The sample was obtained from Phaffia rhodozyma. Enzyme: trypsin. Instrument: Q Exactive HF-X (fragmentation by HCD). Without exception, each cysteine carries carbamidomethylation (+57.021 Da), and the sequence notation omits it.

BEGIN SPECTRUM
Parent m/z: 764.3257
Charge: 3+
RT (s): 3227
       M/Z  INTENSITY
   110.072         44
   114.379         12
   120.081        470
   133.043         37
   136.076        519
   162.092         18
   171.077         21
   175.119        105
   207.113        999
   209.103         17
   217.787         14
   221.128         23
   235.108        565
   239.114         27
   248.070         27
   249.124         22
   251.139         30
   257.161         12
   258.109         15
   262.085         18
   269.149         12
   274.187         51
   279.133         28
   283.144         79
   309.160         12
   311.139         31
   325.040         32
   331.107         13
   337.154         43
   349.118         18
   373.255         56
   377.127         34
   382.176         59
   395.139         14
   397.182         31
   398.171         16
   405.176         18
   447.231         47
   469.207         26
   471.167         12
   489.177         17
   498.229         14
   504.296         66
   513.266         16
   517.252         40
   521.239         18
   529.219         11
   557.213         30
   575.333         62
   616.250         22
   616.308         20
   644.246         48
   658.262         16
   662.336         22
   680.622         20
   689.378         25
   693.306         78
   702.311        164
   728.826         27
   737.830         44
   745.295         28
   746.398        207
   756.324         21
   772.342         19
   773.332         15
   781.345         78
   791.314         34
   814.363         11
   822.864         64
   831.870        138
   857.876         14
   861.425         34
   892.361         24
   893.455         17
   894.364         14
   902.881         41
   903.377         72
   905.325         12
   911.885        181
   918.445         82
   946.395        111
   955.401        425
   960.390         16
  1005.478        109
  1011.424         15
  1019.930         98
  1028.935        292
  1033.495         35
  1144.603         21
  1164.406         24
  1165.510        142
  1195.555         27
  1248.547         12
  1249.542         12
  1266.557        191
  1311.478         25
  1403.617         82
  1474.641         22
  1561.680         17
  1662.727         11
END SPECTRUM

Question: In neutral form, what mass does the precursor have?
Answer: 2289.955 Da, found by subtracting 1.00728 from the m/z and multiplying the difference by 3.

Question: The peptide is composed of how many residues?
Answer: Residues: 21.

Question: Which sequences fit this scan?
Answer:
#1 AYFSCTSAHTCSGDGNAMVVR, 99%

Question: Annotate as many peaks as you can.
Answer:
175.119: y1+
274.187: y2+
373.255: y3+
504.296: y4+
575.333: y5+
689.378: y6+
746.398: y7+
861.425: y8+
918.445: y9+
1005.478: y10+
1165.510: y11+
1266.557: y12+
1403.617: y13+
702.311: y13++
1474.641: y14+
737.830: y14++
1561.680: y15+
781.345: y15++
1662.727: y16+
831.870: y16++
911.885: y17++
955.401: y18++
1028.935: y19++
235.108: b2+
382.176: b3+
469.207: b4+
257.161: y2-NH3+
1248.547: y12-H2O+
693.306: y13-H2O++
728.826: y14-H2O++
772.342: y15-H2O++
822.864: y16-H2O++
902.881: y17-H2O++
903.377: y17-NH3++
946.395: y18-H2O++
1019.930: y19-H2O++
207.113: a2+
209.103: internal-AH
239.114: internal-HT
248.070: internal-SC
262.085: internal-CT
283.144: internal-YF-CO
311.139: internal-YF
331.107: internal-SCT-H2O
349.118: internal-SCT
377.127: internal-FSC-H2O
395.139: internal-FSC
397.182: internal-TSAH
398.171: internal-YFS
110.072: immonium H
120.081: immonium F
133.043: immonium C(cam)
136.076: immonium Y
1249.542: y12-H2O+ M+1

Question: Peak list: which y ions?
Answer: y1, y2, y3, y4, y5, y6, y7, y8, y9, y10, y11, y12, y13, y14, y15, y16, y17, y18 and y19.